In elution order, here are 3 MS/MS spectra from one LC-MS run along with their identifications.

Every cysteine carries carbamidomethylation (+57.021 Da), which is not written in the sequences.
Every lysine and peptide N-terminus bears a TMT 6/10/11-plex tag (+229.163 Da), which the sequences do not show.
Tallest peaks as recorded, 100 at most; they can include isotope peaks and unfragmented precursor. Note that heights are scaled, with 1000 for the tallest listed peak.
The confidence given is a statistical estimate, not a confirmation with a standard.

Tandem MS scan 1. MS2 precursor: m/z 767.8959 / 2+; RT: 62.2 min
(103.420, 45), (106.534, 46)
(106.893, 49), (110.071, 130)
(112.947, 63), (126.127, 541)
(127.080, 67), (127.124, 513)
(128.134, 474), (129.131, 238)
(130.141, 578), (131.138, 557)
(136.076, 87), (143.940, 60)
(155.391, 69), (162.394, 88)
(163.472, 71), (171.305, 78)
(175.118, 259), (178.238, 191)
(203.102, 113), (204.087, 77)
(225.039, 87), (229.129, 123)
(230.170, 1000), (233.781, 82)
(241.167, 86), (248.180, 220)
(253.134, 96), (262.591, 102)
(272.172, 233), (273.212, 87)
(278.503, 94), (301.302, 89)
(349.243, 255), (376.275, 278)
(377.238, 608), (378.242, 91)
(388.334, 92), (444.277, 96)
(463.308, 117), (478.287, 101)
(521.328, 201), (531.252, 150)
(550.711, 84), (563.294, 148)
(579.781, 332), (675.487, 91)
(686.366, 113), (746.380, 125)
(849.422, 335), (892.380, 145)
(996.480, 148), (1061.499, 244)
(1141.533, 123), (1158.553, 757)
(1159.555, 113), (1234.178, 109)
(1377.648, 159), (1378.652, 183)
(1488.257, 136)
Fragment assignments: y1 +R = 175.118 | y5 = 563.294 | y8 +NTA = 849.422 | y10 +PD = 1061.499 | y10 2+ = 531.252 | y11 +P = 1158.553 | y11 2+ = 579.781 | b1 +F = 377.238 | b4 +PPD = 686.366 | y2-NH3 = 229.129 | y11-NH3 = 1141.533 | a1 = 349.243 | Y immonium = 136.076 | whole tag = 230.170 | tag reporter = 126.127 | tag reporter = 127.124 | tag reporter = 128.134 | tag reporter = 129.131 | tag reporter = 130.141 | tag reporter = 131.138 | b1 isotope = 378.242 | y11 isotope = 1159.555
Candidate sequences:
* FPPDNTAPYGAR (0.90)

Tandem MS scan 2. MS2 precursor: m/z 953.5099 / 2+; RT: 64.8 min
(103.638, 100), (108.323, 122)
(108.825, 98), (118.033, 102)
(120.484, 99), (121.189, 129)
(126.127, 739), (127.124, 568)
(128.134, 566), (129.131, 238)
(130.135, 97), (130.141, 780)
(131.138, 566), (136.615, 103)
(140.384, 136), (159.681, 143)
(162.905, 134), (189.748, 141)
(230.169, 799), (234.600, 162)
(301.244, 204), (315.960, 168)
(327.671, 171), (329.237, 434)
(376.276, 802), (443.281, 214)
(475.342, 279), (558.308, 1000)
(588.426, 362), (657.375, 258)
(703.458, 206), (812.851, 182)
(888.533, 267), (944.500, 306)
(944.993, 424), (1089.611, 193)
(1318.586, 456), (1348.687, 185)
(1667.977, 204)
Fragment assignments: y1 +K = 376.276 | y2 +V = 475.342 | y3 +L = 588.426 | y4 +D = 703.458 | y6 +GQ = 888.533 | y8 +SN = 1089.611 | b1 +V = 329.237 | b2 +N = 443.281 | b3 +D = 558.308 | b4 +V = 657.375 | b10 = 1318.586 | a1 = 301.244 | p-H2O 2+ = 944.500 | p-NH3 2+ = 944.993 | whole tag = 230.169 | tag reporter = 126.127 | tag reporter = 127.124 | tag reporter = 128.134 | tag reporter = 129.131 | tag reporter = 130.135 | tag reporter = 130.141 | tag reporter = 131.138
Candidate sequences:
* VNDVCSNGQDLVK (0.99)

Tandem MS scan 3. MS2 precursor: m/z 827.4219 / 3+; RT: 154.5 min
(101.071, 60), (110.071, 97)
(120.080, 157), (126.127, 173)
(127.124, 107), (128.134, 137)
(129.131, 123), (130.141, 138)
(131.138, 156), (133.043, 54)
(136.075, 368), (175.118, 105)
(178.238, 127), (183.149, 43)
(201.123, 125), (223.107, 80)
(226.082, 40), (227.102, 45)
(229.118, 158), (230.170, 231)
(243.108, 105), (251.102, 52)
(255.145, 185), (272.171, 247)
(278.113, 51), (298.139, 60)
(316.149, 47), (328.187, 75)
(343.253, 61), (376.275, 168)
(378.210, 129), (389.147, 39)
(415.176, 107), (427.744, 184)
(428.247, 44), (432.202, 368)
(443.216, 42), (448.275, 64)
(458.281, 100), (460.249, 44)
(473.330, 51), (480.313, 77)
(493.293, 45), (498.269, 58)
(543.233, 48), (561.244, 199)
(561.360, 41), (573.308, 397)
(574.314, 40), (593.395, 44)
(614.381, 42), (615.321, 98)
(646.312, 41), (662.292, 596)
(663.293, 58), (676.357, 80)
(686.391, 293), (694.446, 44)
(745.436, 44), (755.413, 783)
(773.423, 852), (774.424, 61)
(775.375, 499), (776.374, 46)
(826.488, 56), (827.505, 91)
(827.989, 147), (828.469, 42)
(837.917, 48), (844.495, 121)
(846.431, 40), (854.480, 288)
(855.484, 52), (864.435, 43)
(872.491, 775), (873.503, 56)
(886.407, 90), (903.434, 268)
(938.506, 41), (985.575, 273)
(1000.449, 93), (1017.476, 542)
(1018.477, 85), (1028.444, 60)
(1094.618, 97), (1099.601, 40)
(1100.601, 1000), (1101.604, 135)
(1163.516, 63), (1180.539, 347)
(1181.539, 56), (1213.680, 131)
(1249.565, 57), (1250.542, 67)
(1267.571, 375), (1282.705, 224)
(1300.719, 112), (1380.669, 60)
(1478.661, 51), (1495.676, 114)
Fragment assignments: y1 +R = 175.118 | y2 +P = 272.171 | y3 +C = 432.202 | y4 +E = 561.244 | y5 +T = 662.292 | y6 +L = 775.375 | y7 +Q = 903.434 | y8 +N = 1017.476 | y9 +Y = 1180.539 | y10 +S = 1267.571 | y12 +DL = 1495.676 | b1 +L = 343.253 | b2 +D = 458.281 | b3 +D = 573.308 | b4 +L = 686.391 | b5 +S = 773.423 | b6 +V = 872.491 | b7 +L = 985.575 | b8 +D = 1100.601 | b9 +L = 1213.680 | b10 +S = 1300.719 | y2-NH3 = 255.145 | y3-NH3 = 415.176 | y4-H2O = 543.233 | y7-NH3 = 886.407 | y7-H2O 2+ = 443.216 | y8-NH3 = 1000.449 | y9-NH3 = 1163.516 | y10-H2O = 1249.565 | y10-NH3 = 1250.542 | y12-NH3 = 1478.661 | b5-H2O = 755.413 | b6-H2O = 854.480 | b10-H2O = 1282.705 | a6 = 844.495 | internal LS = 201.123 | internal SY-CO = 223.107 | internal DL = 229.118 | internal NQ = 243.108 | internal SY = 251.102 | internal YN = 278.113 | internal DLS-H2O = 298.139 | internal DLS = 316.149 | internal VLD = 328.187 | Q immonium = 101.071 | C(cam) immonium = 133.043 | Y immonium = 136.075 | whole tag = 230.170 | tag reporter = 126.127 | tag reporter = 127.124 | tag reporter = 128.134 | tag reporter = 129.131 | tag reporter = 130.141 | tag reporter = 131.138 | b3 isotope = 574.314 | y5 isotope = 663.293 | b5 isotope = 774.424 | y6 isotope = 776.374 | b6-H2O isotope = 855.484 | y8 isotope = 1018.477 | b8 isotope = 1101.604 | y9 isotope = 1181.539
Candidate sequences:
* LDDLSVLDLSYNQLTECPR (0.99)

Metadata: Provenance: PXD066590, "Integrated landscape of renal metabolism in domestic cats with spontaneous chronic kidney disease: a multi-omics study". The sample originates from Felis catus. Conditions of this sample: material: kidney cortex. The proteins were cleaved with trypsin. Measured on Orbitrap Fusion Lumos.